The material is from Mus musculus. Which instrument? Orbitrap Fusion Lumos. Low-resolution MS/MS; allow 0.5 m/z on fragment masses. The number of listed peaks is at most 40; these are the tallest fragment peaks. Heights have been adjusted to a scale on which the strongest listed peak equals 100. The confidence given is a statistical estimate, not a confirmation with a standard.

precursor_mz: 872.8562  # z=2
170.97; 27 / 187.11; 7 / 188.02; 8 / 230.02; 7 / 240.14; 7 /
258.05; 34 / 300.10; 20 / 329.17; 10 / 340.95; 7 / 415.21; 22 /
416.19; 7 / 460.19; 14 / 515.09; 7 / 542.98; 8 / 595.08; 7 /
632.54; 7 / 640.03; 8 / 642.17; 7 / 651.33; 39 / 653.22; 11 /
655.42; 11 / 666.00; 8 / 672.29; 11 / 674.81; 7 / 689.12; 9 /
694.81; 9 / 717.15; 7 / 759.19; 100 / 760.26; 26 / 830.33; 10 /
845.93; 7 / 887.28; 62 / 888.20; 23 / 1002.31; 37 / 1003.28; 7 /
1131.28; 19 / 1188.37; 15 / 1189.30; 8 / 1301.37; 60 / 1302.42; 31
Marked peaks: none made
Plausible peptides: unassigned
Measured neutral mass: 1743.698 Da